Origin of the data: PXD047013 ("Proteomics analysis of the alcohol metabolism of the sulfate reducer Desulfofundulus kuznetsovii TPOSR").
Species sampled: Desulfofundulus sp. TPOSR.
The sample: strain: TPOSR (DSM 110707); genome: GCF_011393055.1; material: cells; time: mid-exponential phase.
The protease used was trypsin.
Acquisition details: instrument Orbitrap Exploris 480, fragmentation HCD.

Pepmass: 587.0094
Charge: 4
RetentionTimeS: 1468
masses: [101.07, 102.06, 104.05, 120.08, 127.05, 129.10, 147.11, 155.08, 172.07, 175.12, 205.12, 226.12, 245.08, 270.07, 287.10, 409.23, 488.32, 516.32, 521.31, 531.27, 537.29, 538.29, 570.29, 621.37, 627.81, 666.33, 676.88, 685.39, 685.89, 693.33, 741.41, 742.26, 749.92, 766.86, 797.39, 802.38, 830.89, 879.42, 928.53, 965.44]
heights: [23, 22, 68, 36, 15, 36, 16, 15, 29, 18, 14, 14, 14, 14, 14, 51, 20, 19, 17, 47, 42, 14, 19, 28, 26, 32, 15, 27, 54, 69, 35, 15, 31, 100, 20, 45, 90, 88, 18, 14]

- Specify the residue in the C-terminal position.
  Arginine, symbol R.

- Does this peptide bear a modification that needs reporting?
  No, none to report.

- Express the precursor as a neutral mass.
  That works out to 2344.008 Da: (m/z − 1.00728) × 4.

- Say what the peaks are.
  y13++ 766.86
y15++ 830.89
y16++ 879.42
y12++ 693.33
imm(M) 104.05
y3 409.23
y14++ 802.38
y5 537.29
imm(F) 120.08
b2 172.07
y11++ 627.81
imm(E) 102.06
y10++ 570.29
y1 175.12
internal PG 155.08
b8 742.26
internal DE 245.08
b3 287.10
y3++ 205.12
b3-NH3 270.07
internal PGA 226.12
y18++ 965.44

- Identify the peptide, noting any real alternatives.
  NGDEGDPGAFMDRSVMEGAPHR
Chance of being right: 0.99
Could also be: none close

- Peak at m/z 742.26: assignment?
  The m/z 742.26 peak is b8, meaning the first 8 residues (NGDEGDPG), charge 1+.

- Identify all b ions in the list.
  b2, b3 and b8.